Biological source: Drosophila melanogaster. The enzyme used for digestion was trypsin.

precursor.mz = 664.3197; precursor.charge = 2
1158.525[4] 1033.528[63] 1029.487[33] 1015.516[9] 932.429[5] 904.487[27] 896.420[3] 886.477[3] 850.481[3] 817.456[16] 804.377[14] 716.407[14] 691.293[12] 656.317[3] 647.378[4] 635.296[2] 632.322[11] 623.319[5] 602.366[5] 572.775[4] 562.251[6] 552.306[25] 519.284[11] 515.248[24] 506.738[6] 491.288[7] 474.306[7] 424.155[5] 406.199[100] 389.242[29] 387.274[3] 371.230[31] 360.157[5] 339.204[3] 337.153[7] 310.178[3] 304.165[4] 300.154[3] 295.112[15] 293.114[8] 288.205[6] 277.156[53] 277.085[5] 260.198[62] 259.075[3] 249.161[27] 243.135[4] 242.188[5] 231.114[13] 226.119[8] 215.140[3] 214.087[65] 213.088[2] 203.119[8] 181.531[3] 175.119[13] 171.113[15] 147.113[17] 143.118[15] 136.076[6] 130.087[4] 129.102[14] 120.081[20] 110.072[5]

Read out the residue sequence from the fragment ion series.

The precursor at m/z 664.3197, charge 2+, has a neutral mass of 1326.625 Da.

y series | from C-terminus | start H2O + H+ (19.018):
y1 175.119: +156.101 = R
y2 288.205: +113.086 = L/I
y3 387.274: +99.069 = V
y4 474.306: +87.032 = S
y5 602.366: +128.060 = Q
y6 716.407: +114.041 = N
y7 817.456: +101.049 = T
y8 904.487: +87.031 = S
y9 1033.528: +129.041 = E
Subtracting the last y ion from MH+: 294.10 = possibly F + M(+15.99), or M + Y

b series, N-terminal residue first, counted from a proton (1.007):
b2 295.112: +294.105 = possibly F + M(+15.99), or M + Y
b3 424.155: +129.043 = E

These singly charged ions give only part of the sequence: {294.105}ESTNQSVLR. Any L could be I.

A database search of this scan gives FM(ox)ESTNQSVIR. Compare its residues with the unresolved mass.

294.105 Da is FM(ox), whose residues add up to 294.104.
The peptide's calculated mass is 1326.624 Da.

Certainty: 99%
Peak annotations: 120.081 (imm. F); 175.119 (y(1)); 231.114 (b(2)-CH4SO); 288.205 (y(2)); 295.112 (b(2)); 360.157 (b(3)-CH4SO); 387.274 (y(3)); 424.155 (b(3)); 474.306 (y(4)); 602.366 (y(5)); 632.322 (parent-CH4SO^2+); 716.407 (y(6)); 817.456 (y(7)); 886.477 (y(8)-H2O); 904.487 (y(8)); 1015.516 (y(9)-H2O); 1033.528 (y(9))